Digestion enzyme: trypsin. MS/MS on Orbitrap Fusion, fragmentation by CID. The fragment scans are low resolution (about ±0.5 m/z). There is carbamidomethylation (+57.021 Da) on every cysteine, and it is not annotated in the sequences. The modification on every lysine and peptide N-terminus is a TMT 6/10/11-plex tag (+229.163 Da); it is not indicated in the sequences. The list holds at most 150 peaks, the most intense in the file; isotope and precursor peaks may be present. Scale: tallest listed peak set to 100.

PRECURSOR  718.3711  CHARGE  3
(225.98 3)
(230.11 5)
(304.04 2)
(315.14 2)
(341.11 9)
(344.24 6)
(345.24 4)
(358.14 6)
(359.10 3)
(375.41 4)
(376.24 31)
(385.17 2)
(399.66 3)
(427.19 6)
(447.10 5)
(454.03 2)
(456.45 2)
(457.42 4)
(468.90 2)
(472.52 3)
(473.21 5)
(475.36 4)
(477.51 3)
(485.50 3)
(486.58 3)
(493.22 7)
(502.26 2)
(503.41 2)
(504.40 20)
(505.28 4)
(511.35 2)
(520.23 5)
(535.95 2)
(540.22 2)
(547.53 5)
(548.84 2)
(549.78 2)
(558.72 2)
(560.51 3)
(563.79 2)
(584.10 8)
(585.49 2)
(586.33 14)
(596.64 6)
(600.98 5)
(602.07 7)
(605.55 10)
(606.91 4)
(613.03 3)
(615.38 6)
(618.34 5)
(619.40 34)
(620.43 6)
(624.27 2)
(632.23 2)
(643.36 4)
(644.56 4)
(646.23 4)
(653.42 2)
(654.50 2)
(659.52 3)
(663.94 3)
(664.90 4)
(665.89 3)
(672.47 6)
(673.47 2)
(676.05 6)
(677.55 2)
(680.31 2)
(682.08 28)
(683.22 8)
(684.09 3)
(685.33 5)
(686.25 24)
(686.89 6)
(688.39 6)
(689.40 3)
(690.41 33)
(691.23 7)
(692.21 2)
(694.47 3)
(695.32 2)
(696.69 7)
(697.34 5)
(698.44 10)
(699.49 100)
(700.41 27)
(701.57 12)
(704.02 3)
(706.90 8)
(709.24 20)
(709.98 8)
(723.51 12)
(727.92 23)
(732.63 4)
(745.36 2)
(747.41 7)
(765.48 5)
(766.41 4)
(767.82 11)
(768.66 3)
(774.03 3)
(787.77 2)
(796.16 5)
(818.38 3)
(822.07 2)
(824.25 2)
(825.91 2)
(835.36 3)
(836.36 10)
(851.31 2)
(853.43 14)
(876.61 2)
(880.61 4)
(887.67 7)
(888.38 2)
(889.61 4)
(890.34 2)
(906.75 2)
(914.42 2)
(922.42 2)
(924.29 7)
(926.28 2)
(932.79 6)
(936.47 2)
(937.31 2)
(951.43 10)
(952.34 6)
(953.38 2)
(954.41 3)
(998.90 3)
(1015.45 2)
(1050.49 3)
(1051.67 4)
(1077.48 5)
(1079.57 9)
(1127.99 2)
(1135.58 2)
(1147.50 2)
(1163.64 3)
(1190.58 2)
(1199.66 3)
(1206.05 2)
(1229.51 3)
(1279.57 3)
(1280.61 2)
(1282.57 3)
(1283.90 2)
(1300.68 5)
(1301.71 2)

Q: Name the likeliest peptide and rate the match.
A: {"NLEIPQDCTYADQK": "99%"}

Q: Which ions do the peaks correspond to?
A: 699.49 b4 | 619.40 y3 | 690.41 y4 | 376.24 y1 | 700.41 b4 13C | 727.92 y10 2+ | 504.40 y2 | 853.43 y5 | 586.33 b3 | 723.51 b10-H2O 2+ | 767.82 b11 2+ | 836.36 y5-NH3 | 691.23 y4 13C | 344.24 b1 | 620.43 y3 13C | 1300.68 b9 | 505.28 y2 13C | 1199.66 b8 | 1229.51 y8 | 936.47 y6-H2O | 1301.71 b9 13C

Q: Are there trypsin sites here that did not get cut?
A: Missed cleavages: none.

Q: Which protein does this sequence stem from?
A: Probable ATP-dependent RNA helicase DDX60 (DDX60, Q8IY21), residues 1217 to 1230.

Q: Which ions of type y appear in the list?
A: y1, y2, y3, y4, y5, y8 and y10.

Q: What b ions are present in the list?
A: b1, b3, b4, b8, b9 and b11.